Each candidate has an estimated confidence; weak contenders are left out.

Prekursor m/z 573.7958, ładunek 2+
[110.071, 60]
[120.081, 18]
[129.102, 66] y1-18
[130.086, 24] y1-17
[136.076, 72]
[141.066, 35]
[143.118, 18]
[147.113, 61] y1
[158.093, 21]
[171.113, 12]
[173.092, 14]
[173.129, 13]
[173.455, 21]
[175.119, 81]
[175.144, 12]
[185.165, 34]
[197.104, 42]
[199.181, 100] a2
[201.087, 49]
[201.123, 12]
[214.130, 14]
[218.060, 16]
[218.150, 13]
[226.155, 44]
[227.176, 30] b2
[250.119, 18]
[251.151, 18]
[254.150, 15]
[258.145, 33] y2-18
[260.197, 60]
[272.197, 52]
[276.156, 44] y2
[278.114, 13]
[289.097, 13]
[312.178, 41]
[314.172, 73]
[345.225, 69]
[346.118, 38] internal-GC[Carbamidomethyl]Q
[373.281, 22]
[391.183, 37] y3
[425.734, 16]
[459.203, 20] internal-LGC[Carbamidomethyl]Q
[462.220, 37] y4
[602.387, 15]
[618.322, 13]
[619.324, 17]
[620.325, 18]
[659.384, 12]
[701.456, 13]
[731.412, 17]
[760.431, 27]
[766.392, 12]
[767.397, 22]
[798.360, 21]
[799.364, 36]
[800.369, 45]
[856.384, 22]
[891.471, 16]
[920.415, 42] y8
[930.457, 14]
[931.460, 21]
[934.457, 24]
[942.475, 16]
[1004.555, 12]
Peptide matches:
1. ILGC[Carbamidomethyl]QIAN[Deamidated]EK, 99%
Molecular formula: C48H83N13O17S | Calculated monoisotopic mass: 1145.5751 Da | Intensity explained: 27% | Cleavages seen: 5 of 9 | Source protein: Rhodanese-like protein (HMPREF0397_1546, D5REB1) | Protein positions: 110-119 | Neutral mass: 1145.577 Da

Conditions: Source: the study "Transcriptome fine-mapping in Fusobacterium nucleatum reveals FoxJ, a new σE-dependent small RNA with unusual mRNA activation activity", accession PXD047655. Source species: Fusobacterium nucleatum subsp. nucleatum ATCC 23726. Sample details: strain: ATCC 23726; material: cells; genome: NZ_CP028109.1. Protein digestion was performed with trypsin. Mass spectrometer: Orbitrap Fusion. Fragmentation method: HCD.